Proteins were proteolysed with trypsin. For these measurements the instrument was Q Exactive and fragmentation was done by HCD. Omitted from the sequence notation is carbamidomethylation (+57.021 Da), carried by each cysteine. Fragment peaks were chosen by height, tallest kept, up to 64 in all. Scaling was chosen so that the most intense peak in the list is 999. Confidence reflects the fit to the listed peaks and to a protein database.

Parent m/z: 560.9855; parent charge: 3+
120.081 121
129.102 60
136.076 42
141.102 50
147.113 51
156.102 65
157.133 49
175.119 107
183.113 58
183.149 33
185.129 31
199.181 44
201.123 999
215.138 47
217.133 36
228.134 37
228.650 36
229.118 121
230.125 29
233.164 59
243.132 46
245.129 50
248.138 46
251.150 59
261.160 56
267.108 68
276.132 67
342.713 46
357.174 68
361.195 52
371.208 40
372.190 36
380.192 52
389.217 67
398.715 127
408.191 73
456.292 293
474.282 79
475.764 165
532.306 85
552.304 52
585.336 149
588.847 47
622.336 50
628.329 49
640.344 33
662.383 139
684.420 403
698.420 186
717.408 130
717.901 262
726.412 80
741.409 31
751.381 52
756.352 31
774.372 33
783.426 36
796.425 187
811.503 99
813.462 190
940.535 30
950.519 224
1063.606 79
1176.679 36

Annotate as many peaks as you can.
y1 +R	175.119
y4 +PLA	456.292
y4++	228.650
y5 +E	585.336
y6 +I	698.420
y7 +I	811.503
b2 +LA	185.129
b6	628.329
b7 +L	741.409
a2	157.133

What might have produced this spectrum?
LADTINLEIIEPLAR, probable
Further peaks fit a co-eluting peptide: DIQFLLHEPIIWR, charge 3, m/z 560.65; its peaks: b2 229.118, b3 357.174, y2 361.195, y3 474.282, y5 684.420, y6 813.462, y7 950.519, y8 1063.606, y9 1176.679